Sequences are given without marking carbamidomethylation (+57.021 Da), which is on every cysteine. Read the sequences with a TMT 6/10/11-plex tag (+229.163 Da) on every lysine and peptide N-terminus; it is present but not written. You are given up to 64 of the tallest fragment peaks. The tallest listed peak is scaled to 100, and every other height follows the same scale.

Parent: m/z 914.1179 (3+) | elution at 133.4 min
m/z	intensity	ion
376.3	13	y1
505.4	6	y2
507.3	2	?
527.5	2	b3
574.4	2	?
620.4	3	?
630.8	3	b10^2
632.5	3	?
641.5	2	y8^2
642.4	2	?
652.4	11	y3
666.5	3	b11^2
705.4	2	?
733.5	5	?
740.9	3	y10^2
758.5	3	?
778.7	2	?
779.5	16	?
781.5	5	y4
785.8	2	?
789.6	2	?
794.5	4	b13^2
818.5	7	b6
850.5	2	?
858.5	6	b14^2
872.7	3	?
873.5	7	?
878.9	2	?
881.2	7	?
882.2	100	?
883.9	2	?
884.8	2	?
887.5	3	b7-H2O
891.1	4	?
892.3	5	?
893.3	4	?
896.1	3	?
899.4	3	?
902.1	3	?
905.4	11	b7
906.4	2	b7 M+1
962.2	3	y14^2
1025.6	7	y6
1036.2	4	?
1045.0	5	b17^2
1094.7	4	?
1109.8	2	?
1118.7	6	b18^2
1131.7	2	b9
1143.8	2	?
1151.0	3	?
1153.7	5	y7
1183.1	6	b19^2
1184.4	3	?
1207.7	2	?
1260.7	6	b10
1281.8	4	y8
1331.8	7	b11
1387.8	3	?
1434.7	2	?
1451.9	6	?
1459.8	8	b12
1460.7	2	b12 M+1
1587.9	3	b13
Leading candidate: PLSSGFSPEEAQQQDEEFEK
How sure: 0.99
Other contenders: none close
Formula: C114[13C]8H184N26[15N]2O43; Theoretical neutral mass: 2739.3281 Da; Mass error: +1.4 ppm; Cleavages seen: 13 of 19; Protein match: 182 kDa tankyrase-1-binding protein (TNKS1BP1, Q9C0C2); Taxon: Homo sapiens; Precursor neutral mass: 2739.332 Da; Residues the ladder does not order: P1-S3, S4-F6, P8-E9, D15-E16

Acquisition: The sample was obtained from Homo sapiens. Recorded for this sample: run type: fraction series; strain: Jurkat; material: cells; health: T-cell acute lymphoblastic leukemia cell line; time: 4 hours; tmt channels: vehicle (DMSO) x3, ALV1 1 µM, ALV2 1 µM; fraction: 20. Peptides were produced with trypsin as the protease. The mass spectrometer used was Orbitrap Fusion Lumos, with CID as the fragmentation method. Fragment tolerance: 0.5 m/z.